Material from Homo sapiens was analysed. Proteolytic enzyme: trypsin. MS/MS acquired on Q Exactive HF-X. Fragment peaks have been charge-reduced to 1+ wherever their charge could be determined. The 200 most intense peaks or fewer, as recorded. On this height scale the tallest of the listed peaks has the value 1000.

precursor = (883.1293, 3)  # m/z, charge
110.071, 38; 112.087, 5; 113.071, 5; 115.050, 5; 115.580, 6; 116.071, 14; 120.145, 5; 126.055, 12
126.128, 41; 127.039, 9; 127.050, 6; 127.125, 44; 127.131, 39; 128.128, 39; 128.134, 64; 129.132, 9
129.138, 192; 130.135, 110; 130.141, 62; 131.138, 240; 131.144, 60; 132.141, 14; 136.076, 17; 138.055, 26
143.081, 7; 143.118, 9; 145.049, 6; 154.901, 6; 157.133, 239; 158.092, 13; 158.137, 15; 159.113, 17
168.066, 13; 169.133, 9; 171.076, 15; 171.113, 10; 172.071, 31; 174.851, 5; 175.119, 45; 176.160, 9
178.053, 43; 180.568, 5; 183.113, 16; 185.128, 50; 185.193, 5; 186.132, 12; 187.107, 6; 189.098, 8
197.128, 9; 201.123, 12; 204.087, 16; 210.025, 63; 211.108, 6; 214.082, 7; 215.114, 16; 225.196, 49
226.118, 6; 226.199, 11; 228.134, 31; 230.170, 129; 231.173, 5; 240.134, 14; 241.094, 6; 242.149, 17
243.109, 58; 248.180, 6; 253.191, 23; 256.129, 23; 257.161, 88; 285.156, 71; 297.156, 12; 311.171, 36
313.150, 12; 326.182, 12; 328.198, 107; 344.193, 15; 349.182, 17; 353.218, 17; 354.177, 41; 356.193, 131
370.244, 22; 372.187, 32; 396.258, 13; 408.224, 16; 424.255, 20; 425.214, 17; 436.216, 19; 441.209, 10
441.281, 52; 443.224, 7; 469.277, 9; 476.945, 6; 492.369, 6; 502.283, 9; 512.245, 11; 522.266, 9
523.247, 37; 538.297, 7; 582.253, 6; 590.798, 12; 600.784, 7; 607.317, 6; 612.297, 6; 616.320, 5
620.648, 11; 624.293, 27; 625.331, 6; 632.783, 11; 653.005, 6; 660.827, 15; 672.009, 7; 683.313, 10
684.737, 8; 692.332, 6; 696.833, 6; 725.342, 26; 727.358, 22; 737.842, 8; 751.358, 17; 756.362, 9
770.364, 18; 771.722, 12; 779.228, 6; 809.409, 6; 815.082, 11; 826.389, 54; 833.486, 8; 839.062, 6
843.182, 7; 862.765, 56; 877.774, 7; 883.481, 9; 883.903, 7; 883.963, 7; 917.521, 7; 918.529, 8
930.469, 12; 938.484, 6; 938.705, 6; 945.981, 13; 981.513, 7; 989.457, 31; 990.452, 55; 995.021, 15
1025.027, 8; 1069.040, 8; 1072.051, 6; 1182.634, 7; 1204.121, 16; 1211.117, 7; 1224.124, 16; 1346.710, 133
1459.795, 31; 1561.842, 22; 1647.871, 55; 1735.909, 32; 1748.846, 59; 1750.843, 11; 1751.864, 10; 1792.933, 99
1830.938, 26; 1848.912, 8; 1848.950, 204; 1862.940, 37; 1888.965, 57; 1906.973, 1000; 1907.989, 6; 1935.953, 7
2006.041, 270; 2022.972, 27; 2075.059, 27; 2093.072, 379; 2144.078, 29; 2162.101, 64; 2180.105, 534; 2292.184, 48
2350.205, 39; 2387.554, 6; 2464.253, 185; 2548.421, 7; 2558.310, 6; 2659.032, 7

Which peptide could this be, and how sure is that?
AIGGGLSSVGGGSSTIK[+229.1629]YTTTSSSSR
Estimated confidence: very strong, 99%

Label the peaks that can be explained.
imm. R-NH3 (112.087), reporter (126.128), reporter (127.125), reporter (127.131), reporter (128.128), reporter (128.134), reporter (129.132), reporter (129.138), reporter (130.135), reporter (130.141), reporter (131.138), reporter (131.144), reporter 13C (132.141), imm. Y (136.076), a2 (157.133), y1-NH3 (158.092), a2 13C (158.137), GGG internal (172.071), y1 (175.119), b2 (185.128), b2 13C (186.132), IGG internal (228.134), intact tag (230.170), intact tag 13C (231.173), b3 (242.149), IGGG internal (285.156), a5 (328.198), y3 (349.182), b5 (356.193), y4 (436.216), a6 (441.281), b6 (469.277), y5 (523.247), b7-H2O (538.297), y6 (624.293), b8-H2O (625.331), y7 (725.342), y8 (826.389), y9 (989.457), y10 (1346.710), y11 (1459.795), y13 (1647.871), y16-H2O (1830.938), y16 (1848.950), y19-NH3 (2075.059), y21 (2292.184), y25-H2O (2558.310)

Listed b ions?
b2, b3, b5 and b6.

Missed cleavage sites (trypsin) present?
1 altogether: after K17.